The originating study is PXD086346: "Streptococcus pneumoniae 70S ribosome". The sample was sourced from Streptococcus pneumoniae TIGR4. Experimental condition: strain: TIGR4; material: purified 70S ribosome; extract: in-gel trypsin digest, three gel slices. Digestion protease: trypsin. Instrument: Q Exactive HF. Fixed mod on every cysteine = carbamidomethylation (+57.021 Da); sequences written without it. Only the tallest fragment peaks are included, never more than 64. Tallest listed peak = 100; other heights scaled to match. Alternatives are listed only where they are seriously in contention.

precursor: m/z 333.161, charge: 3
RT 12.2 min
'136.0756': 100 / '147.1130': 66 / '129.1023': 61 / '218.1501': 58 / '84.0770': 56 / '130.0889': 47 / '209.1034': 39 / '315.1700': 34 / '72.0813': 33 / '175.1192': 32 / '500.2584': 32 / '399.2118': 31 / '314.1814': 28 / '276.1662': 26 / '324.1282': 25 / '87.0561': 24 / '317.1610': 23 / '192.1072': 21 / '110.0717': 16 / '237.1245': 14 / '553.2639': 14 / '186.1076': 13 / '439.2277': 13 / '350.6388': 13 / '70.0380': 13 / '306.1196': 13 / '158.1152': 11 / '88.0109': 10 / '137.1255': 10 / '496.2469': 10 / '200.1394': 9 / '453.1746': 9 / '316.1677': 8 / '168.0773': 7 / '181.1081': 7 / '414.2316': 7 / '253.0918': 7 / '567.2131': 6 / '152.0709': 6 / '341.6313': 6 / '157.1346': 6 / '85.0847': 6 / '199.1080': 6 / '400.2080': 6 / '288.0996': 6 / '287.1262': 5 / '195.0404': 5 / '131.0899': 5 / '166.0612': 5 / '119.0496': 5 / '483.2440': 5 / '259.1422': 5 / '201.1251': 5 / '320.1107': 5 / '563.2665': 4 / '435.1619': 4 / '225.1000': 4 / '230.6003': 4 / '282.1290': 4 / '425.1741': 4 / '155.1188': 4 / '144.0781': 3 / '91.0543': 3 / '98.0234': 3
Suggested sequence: AHDENNVAK [0.99]
Modified residues: none
Chemical formula: C40H64N14O16
Monoisotopic mass: 996.4625 Da
Bonds covered: 6 of 8
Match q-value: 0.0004
Taxon: Streptococcus pneumoniae
Precursor neutral mass: 996.461 Da
Peak identities:
'136.0756': 100 ? / '147.1130': 66 y(1) / '129.1023': 61 y(1)-H2O / '218.1501': 58 y(2) / '84.0770': 56 ? / '130.0889': 47 ? / '209.1034': 39 b(2) / '315.1700': 34 ? / '72.0813': 33 immonium V / '175.1192': 32 ? / '500.2584': 32 ? / '399.2118': 31 ? / '314.1814': 28 ? / '276.1662': 26 ? / '324.1282': 25 b(3) / '87.0561': 24 immonium N / '317.1610': 23 ? / '192.1072': 21 ? / '110.0717': 16 immonium H / '237.1245': 14 ? / '553.2639': 14 ? / '186.1076': 13 ? / '439.2277': 13 ? / '350.6388': 13 ? / '70.0380': 13 ? / '306.1196': 13 b(3)-H2O / '158.1152': 11 ? / '88.0109': 10 ? / '137.1255': 10 ? / '496.2469': 10 ? / '200.1394': 9 y(2)-H2O / '453.1746': 9 b(4) / '316.1677': 8 ? / '168.0773': 7 ? / '181.1081': 7 a(2) / '414.2316': 7 y(4)-NH3 / '253.0918': 7 ? / '567.2131': 6 b(5) / '152.0709': 6 ? / '341.6313': 6 ? / '157.1346': 6 ? / '85.0847': 6 ? / '199.1080': 6 ? / '400.2080': 6 ? / '288.0996': 6 ? / '287.1262': 5 ? / '195.0404': 5 ? / '131.0899': 5 ? / '166.0612': 5 ? / '119.0496': 5 ? / '483.2440': 5 ? / '259.1422': 5 ? / '201.1251': 5 y(2)-NH3 / '320.1107': 5 ? / '563.2665': 4 ? / '435.1619': 4 b(4)-H2O / '225.1000': 4 ? / '230.6003': 4 ? / '282.1290': 4 ? / '425.1741': 4 ? / '155.1188': 4 ? / '144.0781': 3 ? / '91.0543': 3 ? / '98.0234': 3 ?